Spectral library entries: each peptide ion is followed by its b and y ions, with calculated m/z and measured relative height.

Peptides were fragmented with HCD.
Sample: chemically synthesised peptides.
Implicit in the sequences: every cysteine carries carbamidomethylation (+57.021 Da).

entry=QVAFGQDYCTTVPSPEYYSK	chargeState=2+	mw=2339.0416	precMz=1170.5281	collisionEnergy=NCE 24
970.452 100 <y8>, 786.367 13 <y6>, 1370.604 11 <b12>, 1069.520 10 <y9>, 299.171 7 <b3>, 1431.646 7 <y12>, 397.208 5 <y3>, 1271.615 5 <y11>, 228.134 4 <b2>, 234.145 4 <y2>
560.271 4 <y4>, 1056.965 4 <y18^2>, 1594.709 4 <y13>, 1709.736 4 <y14>, 446.240 3 <b4>, 746.347 3 <b7>, 873.399 3 <y7>, 909.410 3 <b8>, 1021.446 3 <y17^2>, 1894.816 3 <y16>
503.261 2 <b5>, 631.320 2 <b6>, 1554.689 1 <b14>

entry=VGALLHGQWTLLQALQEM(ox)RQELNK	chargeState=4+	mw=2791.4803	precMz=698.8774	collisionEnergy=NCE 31
752.383 100 <y12^2>, 808.925 81 <y13^2>, 688.354 74 <y11^2>, 261.156 52 <y2>, 898.478 49 <y23^3>, 865.467 47 <y14^2>, 157.097 38 <b2>, 652.835 36 <y10^2>, 776.441 35 <b8>, 780.402 33 <y19^3>
147.113 31 <y1>, 532.288 31 <b10^2>, 1063.568 26 <b10>, 1176.652 26 <b11>, 228.134 23 <b3>, 721.389 22 <b19^3>, 596.293 21 <y9^2>, 374.240 19 <y3>, 962.521 17 <b9>, 1101.570 17 <y18^2>
591.361 16 <b6>, 915.991 15 <y15^2>, 481.764 12 <b9^2>, 588.830 12 <b11^2>, 818.097 12 <y20^3>, 1191.579 12 <y9>, 855.792 11 <y21^3>, 1009.030 11 <y16^2>, 631.341 9 <y5>, 341.218 7 <b4>
787.442 7 <y6>, 879.471 7 <y22^3>, 1170.100 7 <y19^2>, 1073.060 6 <y17^2>, 1375.700 5 <y11>, 503.282 4 <y4>

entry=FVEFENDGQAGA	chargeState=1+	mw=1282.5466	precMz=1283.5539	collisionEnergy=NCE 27
1137.485 100 <b10>, 1066.448 73 <b9>, 376.187 60 <b3>, 881.368 55 <b7>, 523.255 35 <b4>, 766.341 35 <b6>, 652.298 33 <b5>, 247.144 26 <b2>, 632.263 25 <y7>, 908.374 25 <y9>
938.389 24 <b8>, 761.306 19 <y8>, 1037.417 16 <y10>

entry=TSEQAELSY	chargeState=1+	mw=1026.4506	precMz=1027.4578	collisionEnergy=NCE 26
646.268 100 <b6>, 517.225 72 <b5>, 759.352 63 <b7>, 446.188 52 <b4>, 846.384 26 <b8>, 269.113 11 <y2>, 318.130 11 <b3>, 511.240 9 <y4>, 582.277 9 <y5>, 382.197 7 <y3>
710.336 7 <y6>, 189.087 6 <b2>, 182.081 2 <y1>, 839.378 2 <y7>

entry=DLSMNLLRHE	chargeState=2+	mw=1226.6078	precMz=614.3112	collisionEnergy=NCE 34
500.256 100 <y8^2>, 229.118 95 <b2>, 781.432 95 <y6>, 999.504 80 <y8>, 316.150 73 <b3>, 554.305 70 <y4>, 441.220 58 <y3>, 285.119 52 <y2>, 667.389 45 <y5>, 912.472 43 <y7>
148.060 38 <y1>, 456.740 32 <y7^2>, 556.798 25 <y9^2>, 943.503 22 <b8>, 391.219 18 <y6^2>, 540.785 12 <b9^2>, 561.234 8 <b5>, 674.318 8 <b6>, 447.191 5 <b4>, 472.255 2 <b8^2>

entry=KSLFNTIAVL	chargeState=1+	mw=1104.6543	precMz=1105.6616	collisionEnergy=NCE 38
476.287 100 <b4>, 329.218 91 <b3>, 691.377 88 <b6>, 590.330 73 <b5>, 216.134 62 <b2>, 804.461 39 <b7>, 875.499 38 <b8>

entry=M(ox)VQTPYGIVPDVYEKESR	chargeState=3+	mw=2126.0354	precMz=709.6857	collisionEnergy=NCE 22
826.420 100 <y14^2>, 940.973 55 <y16^2>, 876.944 52 <y15^2>, 247.111 26 <b2>, 476.217 26 <b4>, 561.775 26 <y9^2>, 1122.543 22 <y9>, 375.170 21 <b3>, 611.309 10 <y10^2>, 696.362 7 <y12^2>
906.439 7 <b8>, 933.453 7 <b16^2>, 262.151 3 <y2>, 777.894 3 <y13^2>, 793.355 3 <b7>, 990.507 3 <y17^2>, 1005.507 3 <b9>, 1221.611 3 <y10>, 455.735 2 <y7^2>, 811.394 2 <y6>

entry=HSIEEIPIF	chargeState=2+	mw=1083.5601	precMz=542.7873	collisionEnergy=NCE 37
166.086 100 <y1>, 709.352 84 <b6>, 596.267 77 <b5>, 225.098 23 <b2>, 376.223 19 <y3>, 467.225 17 <b4>, 279.170 11 <y2>, 338.182 11 <b3>

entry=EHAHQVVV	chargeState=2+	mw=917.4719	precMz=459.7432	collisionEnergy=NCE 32
302.135 100 <b5^2>, 603.263 69 <b5>, 351.670 46 <b6^2>, 702.332 44 <b6>, 475.205 30 <b4>, 217.155 26 <y2>, 118.086 14 <y1>, 267.109 12 <b2>, 401.204 6 <b7^2>, 801.400 4 <b7>